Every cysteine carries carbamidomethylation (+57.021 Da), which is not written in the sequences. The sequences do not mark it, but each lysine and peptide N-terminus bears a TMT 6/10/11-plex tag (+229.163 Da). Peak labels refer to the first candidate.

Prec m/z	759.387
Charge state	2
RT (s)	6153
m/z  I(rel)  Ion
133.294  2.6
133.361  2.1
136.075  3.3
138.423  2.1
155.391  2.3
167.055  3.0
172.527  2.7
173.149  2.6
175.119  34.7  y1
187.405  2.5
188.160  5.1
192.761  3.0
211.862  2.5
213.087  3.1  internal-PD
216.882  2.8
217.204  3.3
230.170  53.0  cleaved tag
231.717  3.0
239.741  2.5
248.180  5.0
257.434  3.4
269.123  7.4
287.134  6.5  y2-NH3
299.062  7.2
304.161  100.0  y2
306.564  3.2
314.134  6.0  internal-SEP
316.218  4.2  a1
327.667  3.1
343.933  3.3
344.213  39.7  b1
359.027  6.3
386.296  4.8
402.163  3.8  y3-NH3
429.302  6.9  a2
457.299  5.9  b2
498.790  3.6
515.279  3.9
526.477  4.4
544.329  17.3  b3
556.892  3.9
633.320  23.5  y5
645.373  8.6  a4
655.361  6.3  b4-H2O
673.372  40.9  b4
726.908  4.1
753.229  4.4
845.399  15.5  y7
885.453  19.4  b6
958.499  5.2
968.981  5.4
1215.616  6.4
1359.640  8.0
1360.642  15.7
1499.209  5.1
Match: NLSEPDTIDER, probability 99%
Modifications: only the fixed ones
Calculated mass: 1516.7572 Da
Cleavages seen: 7 of 10
Protein: Plastin-1 (PLS1, Q14651)
Cleavage: one end was not made by the enzyme
Order taken from the database: P5-D6, T7-D9

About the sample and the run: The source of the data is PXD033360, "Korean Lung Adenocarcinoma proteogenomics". In terms of species, the sample is from Homo sapiens. Recorded for this sample: material: lung tissue; clinical group: never-smoker lung adenocarcinoma without EGFR or ALK alteration; extract: tryptic peptides, high-pH reversed-phase fraction, global proteome; fraction: 6. Digest: trypsin. Recorded with HCD fragmentation (instrument: Q Exactive).